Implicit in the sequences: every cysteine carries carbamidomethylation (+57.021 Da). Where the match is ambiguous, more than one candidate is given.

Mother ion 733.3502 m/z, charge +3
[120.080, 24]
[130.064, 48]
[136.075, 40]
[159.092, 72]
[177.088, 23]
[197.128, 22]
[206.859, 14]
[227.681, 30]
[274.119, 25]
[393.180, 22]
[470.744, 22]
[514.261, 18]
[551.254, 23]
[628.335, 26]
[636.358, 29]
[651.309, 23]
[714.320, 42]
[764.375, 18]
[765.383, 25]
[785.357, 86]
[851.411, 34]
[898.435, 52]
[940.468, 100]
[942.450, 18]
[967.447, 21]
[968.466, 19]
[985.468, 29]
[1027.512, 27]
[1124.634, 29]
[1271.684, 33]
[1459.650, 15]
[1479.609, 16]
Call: AHDGGIYAISWSPDSTHLLSA, good
Modifications: none
Elemental formula: C98H144N26O32
Calculated monoisotopic mass: 2197.0440 Da
Precursor error: -6.9 ppm
Share of listed intensity explained: 61%
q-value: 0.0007
Protein: WD repeat-containing protein 1 (WDR1, O75083)
Residues: 232-252
Species: Homo sapiens
Specificity: one end was not made by the enzyme
Residues the ladder does not order: A1-I6, P13-L19, S20-A21
Marked peaks: 136.075: immonium Y | 159.092: immonium W | 177.088: y2 | 274.119: internal SW | 393.180: b8++ | 470.744: y9++ | 514.261: y10++ | 551.254: b6 | 651.309: internal PDSTHL | 714.320: b7 | 785.357: b8 | 898.435: b9 | 940.468: y9 | 967.447: b10-H2O | 985.468: b10 | 1027.512: y10

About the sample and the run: The specimen is from Homo sapiens. The sample: material: colon biopsy tissue; clinical group: severe ulcerative colitis; treatment: none (no infliximab history). Peptides were generated by digestion with trypsin. Run on Orbitrap Exploris 480, fragmented with HCD.